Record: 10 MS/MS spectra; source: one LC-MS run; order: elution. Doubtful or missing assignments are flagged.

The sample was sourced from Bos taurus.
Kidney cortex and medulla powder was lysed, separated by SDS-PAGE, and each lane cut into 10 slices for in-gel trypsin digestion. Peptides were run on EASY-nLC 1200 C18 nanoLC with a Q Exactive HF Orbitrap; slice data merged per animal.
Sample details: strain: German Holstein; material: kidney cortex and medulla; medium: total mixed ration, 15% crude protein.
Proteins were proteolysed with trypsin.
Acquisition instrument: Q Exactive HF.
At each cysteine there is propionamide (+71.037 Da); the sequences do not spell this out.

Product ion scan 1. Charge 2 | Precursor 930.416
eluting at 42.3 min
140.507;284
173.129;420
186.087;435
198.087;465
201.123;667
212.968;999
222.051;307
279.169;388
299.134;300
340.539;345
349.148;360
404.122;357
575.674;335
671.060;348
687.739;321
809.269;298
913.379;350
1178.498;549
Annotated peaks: 279.169 (y2); 186.087 (b2); 349.148 (b3); 1178.498 (b12)
Peptide: GQYVHM(+15.99)GSSGSASTQSLF
Conf.: toss-up

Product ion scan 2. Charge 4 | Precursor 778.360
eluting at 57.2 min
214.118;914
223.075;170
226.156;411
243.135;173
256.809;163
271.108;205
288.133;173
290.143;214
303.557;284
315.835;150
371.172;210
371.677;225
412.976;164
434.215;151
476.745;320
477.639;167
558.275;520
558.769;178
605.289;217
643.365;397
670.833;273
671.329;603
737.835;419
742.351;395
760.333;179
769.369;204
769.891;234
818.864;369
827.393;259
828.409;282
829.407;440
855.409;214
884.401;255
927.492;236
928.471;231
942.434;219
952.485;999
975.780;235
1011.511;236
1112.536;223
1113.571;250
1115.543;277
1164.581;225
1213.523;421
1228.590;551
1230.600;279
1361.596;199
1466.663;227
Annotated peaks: 290.143 (y2); 605.289 (y5); 742.351 (y6); 371.677 (y6^2); 952.485 (y8); 476.745 (y8^2); 1115.543 (y9); 558.275 (y9^2); 818.864 (y13^2); 1213.523 (y20^2); 884.401 (y22^3); 288.133 (b2); 1361.596 (b12); 737.835 (b13^2); 371.172 (b3-H2O)
Peptide: WTTAPKP(+15.99)TM(+15.99)ADELYDQDYPIHSVEDR
Conf.: long shot

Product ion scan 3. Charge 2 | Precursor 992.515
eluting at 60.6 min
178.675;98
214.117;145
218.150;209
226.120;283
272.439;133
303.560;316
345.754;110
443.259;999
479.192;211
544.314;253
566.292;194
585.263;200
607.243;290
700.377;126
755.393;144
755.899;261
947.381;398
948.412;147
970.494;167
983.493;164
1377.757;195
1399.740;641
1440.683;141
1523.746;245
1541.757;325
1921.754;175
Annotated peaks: 218.150 (y2); 443.259 (y4); 544.314 (y5); 1377.757 (y14); 214.117 (b2); 479.192 (b5); 607.243 (b6); 947.381 (b10); 1440.683 (b15); 1541.757 (b16); 1523.746 (b16-H2O); 983.493 (precursor-H2O^2); 226.120 (int QP)
Peptide: VNAGDQPGADLGPLITPQAK with a sodium ion in place of a proton (+21.982 Da) (unlocalised)
Conf.: toss-up

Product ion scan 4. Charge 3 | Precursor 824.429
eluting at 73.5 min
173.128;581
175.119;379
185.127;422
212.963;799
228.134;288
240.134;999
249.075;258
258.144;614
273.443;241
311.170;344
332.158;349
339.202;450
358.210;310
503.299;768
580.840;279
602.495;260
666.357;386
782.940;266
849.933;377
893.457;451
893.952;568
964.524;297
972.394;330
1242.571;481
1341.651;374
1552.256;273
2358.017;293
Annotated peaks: 503.299 (y4); 666.357 (y5); 1242.571 (y10); 1341.651 (y11); 849.933 (y14^2); 893.457 (y15^2); 258.144 (b3); 240.134 (b3-H2O); 339.202 (b4-H2O); 228.134 (int VQ); 332.158 (int SPF); 358.210 (int PFL); 893.952 (y15^2 13C)
Peptide: GVTVQTVSPFLVETNMTYPMKK as its M+1 isotope
Conf.: very likely

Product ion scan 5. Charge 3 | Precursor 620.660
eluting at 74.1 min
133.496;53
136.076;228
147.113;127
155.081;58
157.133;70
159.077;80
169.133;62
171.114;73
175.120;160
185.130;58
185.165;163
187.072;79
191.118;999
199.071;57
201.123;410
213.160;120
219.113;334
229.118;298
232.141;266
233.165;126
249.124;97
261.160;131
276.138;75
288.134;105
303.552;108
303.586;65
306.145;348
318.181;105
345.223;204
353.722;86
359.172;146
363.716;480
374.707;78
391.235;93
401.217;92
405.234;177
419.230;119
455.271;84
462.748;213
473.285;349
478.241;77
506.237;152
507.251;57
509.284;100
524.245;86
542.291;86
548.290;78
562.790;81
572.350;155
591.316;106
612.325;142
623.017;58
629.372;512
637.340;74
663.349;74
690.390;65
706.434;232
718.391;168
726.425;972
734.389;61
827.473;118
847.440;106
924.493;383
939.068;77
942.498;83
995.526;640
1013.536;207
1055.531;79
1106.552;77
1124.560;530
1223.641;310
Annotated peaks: -
Peptide: none found

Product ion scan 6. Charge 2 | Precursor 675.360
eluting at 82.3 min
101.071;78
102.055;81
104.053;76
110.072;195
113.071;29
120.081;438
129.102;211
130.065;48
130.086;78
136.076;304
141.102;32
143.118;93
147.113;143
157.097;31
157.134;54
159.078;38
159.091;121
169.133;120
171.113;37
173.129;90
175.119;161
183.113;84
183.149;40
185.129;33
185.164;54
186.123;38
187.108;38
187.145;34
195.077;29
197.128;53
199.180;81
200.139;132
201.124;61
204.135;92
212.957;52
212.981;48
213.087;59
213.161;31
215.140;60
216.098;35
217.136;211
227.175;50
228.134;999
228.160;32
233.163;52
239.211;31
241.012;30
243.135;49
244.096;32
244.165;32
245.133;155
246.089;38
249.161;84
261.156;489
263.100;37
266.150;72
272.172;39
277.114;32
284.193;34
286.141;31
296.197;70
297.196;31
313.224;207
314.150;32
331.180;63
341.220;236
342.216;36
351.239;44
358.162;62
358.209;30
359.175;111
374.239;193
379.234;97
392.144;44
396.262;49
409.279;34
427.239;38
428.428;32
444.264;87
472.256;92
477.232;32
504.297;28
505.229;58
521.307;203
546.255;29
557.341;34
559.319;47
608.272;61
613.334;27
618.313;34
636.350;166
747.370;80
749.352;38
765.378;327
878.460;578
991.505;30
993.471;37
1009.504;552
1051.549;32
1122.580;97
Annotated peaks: 147.113 (y1); 204.135 (y2); 261.156 (y3); 374.239 (y4); 521.307 (y5); 765.378 (y7); 878.460 (y8); 1009.504 (y9); 1122.580 (y10); 228.134 (b3); 341.220 (b4); 472.256 (b5); 129.102 (y1-H2O); 130.086 (y1-NH3); 186.123 (y2-H2O); 187.108 (y2-NH3); 747.370 (y7-H2O); 200.139 (a3); 313.224 (a4); 444.264 (a5); 143.118 (int GL-CO); 171.113 (int GL); 199.180 (int LL-CO); 215.140 (int LE-CO); 217.136 (int LM-CO); 227.175 (int LL); 243.135 (int LE); 245.133 (int LM); 263.100 (int N(+0.98)F); 358.162 (int LEN(+0.98)); 392.144 (int EN(+0.98)F); 505.229 (int LEN(+0.98)F); 102.055 (imm E); 104.053 (imm M); 120.081 (imm F)
Peptide: GGLLMLEN(+0.98)FIGGK
Conf.: near certain

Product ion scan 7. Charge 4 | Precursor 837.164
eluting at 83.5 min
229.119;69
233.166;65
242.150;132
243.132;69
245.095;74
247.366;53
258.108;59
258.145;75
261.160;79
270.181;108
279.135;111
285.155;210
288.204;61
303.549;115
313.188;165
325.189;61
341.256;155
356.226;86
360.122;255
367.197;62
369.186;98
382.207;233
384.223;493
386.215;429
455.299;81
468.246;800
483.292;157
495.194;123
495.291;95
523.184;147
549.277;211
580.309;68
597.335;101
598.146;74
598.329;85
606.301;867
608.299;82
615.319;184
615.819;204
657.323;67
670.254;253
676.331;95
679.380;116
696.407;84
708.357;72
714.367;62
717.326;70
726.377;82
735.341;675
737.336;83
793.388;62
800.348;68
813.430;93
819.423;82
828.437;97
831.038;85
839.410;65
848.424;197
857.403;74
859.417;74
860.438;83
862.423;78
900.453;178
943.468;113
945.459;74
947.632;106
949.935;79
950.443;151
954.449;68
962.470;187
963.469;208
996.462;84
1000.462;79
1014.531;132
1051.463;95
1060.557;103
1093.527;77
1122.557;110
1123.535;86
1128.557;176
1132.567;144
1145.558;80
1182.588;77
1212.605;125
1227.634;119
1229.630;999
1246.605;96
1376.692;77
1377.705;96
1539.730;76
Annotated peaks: 386.215 (y3); 549.277 (y4); 606.301 (y5); 735.341 (y6); 848.424 (y7); 962.470 (y8); 1132.567 (y10); 1229.630 (y11); 615.319 (y11^2); 1376.692 (y12); 949.935 (y16^2); 1000.462 (y17^2); 1093.527 (y19^2); 313.188 (b3); 384.223 (b4); 483.292 (b5); 597.335 (b7); 696.407 (b8); 369.186 (y3-NH3); 717.326 (y6-H2O); 1212.605 (y11-NH3); 367.197 (b4-NH3); 580.309 (b7-NH3); 679.380 (b8-NH3); 1227.634 (b13-H2O); 356.226 (a4); 455.299 (a5); 229.119 (int LD); 233.166 (int FL-CO); 243.132 (int LE); 245.095 (int PM(+15.99)); 261.160 (int FL); 285.155 (int VNA); 360.122 (int PM(+15.99)D); 382.207 (int PGLN); 495.291 (int PGLNL); 523.184 (int PM(+15.99)DY); 670.254 (int PM(+15.99)DYF); 615.819 (y11^2 13C); 950.443 (y16^2 13C); 963.469 (y8 13C); 1377.705 (y12 13C)
Peptide: VVNAVGGVSFLDSVTPM(+15.99)DYFPGLNLEGYPNR as its M+2 isotope
Conf.: very likely

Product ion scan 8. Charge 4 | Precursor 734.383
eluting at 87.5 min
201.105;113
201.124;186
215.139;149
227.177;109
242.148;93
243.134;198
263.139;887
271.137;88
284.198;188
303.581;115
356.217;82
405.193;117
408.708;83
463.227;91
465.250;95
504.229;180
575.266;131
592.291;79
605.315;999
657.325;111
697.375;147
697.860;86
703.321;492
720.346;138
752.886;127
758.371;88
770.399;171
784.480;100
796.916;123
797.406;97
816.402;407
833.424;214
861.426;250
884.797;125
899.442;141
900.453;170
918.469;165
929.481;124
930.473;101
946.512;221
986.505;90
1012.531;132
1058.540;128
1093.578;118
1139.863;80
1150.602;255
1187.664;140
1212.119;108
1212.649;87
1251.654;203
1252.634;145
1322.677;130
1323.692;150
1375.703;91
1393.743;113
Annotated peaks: 605.315 (y5); 720.346 (y6); 833.424 (y7); 946.512 (y8); 1093.578 (y9); 1150.602 (y10); 1251.654 (y11); 1322.677 (y12); 1393.743 (y13); 697.375 (y13^2); 465.250 (y13^3); 797.406 (y15^2); 918.469 (y17^2); 1212.119 (y23^2); 284.198 (b3); 986.505 (b10); 703.321 (y6-NH3); 816.402 (y7-NH3); 408.708 (y7-NH3^2); 929.481 (y8-NH3); 1375.703 (y13-H2O); 752.886 (y14-H2O^2); 1323.692 (b13-H2O); 215.139 (int LE-CO); 227.177 (int LI); 242.148 (int QL); 243.134 (int LE); 356.217 (int LLE); 463.227 (int LDPH); 504.229 (int PMGFA); 575.266 (int PMGFAA)
Peptide: GLIPMGFAAQLLEAQ(+0.98)AATGFLLDPHSHK
Conf.: likely
Other contenders: GLIPMGFAAQ(+0.98)LLEAQAATGFLLDPHSHK [long shot]
These differ only in where the modification sits.

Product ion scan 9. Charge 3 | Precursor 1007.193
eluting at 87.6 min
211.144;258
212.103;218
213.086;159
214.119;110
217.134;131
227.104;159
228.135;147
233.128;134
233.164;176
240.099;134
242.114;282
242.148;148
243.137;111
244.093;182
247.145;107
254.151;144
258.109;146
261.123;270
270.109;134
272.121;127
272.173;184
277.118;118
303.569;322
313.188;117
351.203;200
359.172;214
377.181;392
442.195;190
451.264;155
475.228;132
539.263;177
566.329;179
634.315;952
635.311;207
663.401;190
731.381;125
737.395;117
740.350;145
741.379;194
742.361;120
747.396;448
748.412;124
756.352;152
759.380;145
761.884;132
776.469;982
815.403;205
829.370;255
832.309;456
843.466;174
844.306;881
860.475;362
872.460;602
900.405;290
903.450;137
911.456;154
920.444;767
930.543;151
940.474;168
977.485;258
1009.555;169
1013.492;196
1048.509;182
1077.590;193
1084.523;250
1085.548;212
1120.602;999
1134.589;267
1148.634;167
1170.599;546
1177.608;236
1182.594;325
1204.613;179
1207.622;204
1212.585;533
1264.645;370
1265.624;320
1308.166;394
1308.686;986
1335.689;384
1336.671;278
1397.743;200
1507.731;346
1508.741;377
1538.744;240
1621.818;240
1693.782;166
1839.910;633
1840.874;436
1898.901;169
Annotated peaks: 377.181 (y3); 634.315 (y6); 747.396 (y7); 860.475 (y8); 1120.602 (y10); 1207.622 (y11); 1264.645 (y12); 1335.689 (y13); 1507.731 (y15); 1397.743 (b13); 359.172 (y3-H2O); 843.466 (y8-NH3); 242.114 (b3-H2O); 442.195 (b5-H2O); 940.474 (b19-H2O^2); 244.093 (int GDA); 272.121 (int AEA); 451.264 (int LSHL); 1508.741 (y15 13C)
Peptide: STAEAFQIVLSHLLGDAGSPYLIGSISDR as its M+2 isotope
Conf.: very likely

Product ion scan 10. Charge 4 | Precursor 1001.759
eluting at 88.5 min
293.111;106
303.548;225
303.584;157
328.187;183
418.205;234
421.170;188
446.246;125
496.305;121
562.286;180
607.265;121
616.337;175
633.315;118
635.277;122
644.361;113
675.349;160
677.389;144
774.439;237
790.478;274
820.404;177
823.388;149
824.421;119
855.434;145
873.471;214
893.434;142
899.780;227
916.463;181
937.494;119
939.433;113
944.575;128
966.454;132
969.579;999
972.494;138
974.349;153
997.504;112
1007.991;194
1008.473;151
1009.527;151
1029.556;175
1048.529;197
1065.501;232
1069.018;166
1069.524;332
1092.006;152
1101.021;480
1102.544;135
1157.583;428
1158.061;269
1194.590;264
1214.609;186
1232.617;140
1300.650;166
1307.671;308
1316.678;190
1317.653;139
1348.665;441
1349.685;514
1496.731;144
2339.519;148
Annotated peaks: 418.205 (y4); 616.337 (y6); 873.471 (y9); 1029.556 (y11); 1496.731 (y15); 855.434 (y18^2); 1007.991 (y21^2); 1065.501 (y22^2); 1101.021 (y23^2); 1157.583 (y24^2); 1348.665 (y28^2); 562.286 (b5); 774.439 (b7); 937.494 (b8); 1194.590 (b10); 1307.671 (b11); 1069.018 (y23-CH4SO^2); 1092.006 (y23-H2O^2); 1316.678 (y28-CH4SO^2); 1048.529 (b9-H2O); 421.170 (int YEQ); 1069.524 (y23-CH4SO^2 13C)
Peptide: LTAFELVYEQIPATLIADSM(+15.99)AAAAMAHQGVSAVVVGADR as its M+1 isotope
Conf.: very likely